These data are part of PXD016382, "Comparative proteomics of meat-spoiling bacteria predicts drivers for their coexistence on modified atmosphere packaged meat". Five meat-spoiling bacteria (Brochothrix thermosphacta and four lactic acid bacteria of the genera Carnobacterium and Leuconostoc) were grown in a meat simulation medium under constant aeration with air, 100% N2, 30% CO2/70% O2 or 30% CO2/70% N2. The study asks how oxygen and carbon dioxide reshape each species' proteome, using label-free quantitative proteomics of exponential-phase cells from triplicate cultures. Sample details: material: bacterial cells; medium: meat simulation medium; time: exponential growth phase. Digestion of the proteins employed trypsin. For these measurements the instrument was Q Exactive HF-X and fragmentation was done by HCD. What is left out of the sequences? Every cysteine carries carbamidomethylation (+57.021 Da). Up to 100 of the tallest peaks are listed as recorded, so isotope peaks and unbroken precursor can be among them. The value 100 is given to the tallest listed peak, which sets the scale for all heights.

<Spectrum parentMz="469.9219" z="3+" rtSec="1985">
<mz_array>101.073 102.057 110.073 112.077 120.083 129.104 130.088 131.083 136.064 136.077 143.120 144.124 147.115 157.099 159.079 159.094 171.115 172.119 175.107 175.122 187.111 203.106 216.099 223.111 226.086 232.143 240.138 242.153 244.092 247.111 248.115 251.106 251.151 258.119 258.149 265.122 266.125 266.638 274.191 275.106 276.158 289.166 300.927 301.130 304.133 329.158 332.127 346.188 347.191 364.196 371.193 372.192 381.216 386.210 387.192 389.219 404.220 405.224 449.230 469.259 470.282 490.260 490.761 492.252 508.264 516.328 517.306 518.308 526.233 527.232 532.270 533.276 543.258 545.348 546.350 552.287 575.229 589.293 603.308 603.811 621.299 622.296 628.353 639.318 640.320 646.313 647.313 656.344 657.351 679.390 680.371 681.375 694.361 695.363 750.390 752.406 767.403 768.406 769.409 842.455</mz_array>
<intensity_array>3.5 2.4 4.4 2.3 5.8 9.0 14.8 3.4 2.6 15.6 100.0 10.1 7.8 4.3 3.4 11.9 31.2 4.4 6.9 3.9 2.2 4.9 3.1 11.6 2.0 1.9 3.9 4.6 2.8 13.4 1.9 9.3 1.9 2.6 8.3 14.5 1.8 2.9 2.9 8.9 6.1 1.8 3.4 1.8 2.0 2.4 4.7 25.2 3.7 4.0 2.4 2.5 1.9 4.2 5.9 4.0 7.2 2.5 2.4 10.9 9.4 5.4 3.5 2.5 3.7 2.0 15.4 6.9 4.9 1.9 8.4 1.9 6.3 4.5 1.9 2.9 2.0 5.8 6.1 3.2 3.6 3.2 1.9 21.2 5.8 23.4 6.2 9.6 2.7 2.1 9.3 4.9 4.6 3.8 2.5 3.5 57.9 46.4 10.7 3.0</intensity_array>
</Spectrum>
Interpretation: unassigned
Observed mass: 1406.744 Da